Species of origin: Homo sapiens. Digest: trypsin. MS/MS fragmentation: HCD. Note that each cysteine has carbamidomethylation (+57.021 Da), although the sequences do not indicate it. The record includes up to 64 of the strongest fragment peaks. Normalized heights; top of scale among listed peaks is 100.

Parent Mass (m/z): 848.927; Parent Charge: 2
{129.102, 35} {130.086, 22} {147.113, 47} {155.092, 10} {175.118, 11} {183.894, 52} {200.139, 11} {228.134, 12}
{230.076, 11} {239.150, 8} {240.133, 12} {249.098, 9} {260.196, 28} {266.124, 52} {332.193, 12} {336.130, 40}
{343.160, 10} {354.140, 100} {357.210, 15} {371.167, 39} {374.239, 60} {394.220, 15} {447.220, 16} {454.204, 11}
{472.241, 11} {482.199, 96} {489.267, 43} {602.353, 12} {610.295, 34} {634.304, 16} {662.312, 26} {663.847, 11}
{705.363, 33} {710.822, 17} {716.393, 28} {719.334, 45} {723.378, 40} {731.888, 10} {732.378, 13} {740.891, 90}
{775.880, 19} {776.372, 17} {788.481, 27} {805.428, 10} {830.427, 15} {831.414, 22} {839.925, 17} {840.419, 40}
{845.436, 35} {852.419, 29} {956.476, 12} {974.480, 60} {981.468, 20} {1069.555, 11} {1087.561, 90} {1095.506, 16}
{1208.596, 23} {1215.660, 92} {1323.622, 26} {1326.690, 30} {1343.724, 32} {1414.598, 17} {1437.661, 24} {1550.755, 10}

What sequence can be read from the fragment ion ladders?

The precursor ion at m/z 848.927 carries charge 2+, so its neutral mass is 1695.839 Da.

From a start of water plus a proton (19.018), the y ions read from the C-terminal end:
y1 147.113: +128.095 = K
y2 260.196: +113.083 = L/I
y3 374.239: +114.043 = N
y4 489.267: +115.028 = D
y5 602.353: +113.086 = L/I
y6 716.393: +114.040 = N
y7 845.436: +129.043 = E
y8 974.480: +129.044 = E
y9 1087.561: +113.081 = L/I
y10 1215.660: +128.099 = K
y11 1343.724: +128.064 = Q
Spacing between the final y ion and MH+: 353.12 = a stretch of undetermined residues

The b ions, taken from the N-terminus, build up from a proton (1.007):
b(n) 354.140: +353.133 = a stretch of undetermined residues
b(n) 482.199: +128.059 = Q
b(n) 610.295: +128.096 = K
b(n) 723.378: +113.083 = L/I
b(n) 852.419: +129.041 = E
b(n) 981.468: +129.049 = E
b(n) 1095.506: +114.038 = N
b(n) 1208.596: +113.090 = L/I
b(n) 1323.622: +115.026 = D
b(n) 1437.661: +114.039 = N
b(n) 1550.755: +113.094 = L/I
Delta mass, final b ion to full peptide (MH+ minus water): 128.08 = K

The steps fix <353.133>QKLEENLDNLK, where a mass stands for residues that they leave open. I and L are not distinguished.

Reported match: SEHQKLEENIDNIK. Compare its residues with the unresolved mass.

The gap of 353.133 is SEH, calculated 353.134.
The peptide's calculated mass is 1695.843 Da.

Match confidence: 99%
Ion assignments: b_3 (354.140), b_4 (482.199), y_10 (1215.660), y_9 (1087.561), y_12^2+ (740.891), y_8 (974.480), y_3 (374.239), internal-HQ (266.124), y_1 (147.113), b_12^2+ (719.334), y_4 (489.267), b_6 (723.378), precursor-NH3^2+ (840.419), b_3-H2O (336.130), y_1-H2O (129.102), y_7 (845.436), b_5 (610.295), b_6-H2O (705.363), y_11 (1343.724), y_11-NH3 (1326.690), b_7 (852.419), y_2 (260.196), y_6 (716.393), b_11 (1323.622), b_11^2+ (662.312), b_12 (1437.661), b_10 (1208.596), y_1-NH3 (130.086), b_8 (981.468), b_13^2+ (775.880), precursor-H2O^2+ (839.925), b_12-NH3^2+ (710.822), b_9 (1095.506), internal-HQK (394.220), y_3-NH3 (357.210), y_12-NH3^2+ (732.378), y_5 (602.353), internal-NI (228.134), y_8-H2O (956.476), internal-DN (230.076), y_9-H2O (1069.555), a_4 (454.204), y_11-NH3^2+ (663.847), internal-NI-CO (200.139), y_4-NH3 (472.241), internal-NID (343.160), b_13 (1550.755), y_12-H2O^2+ (731.888)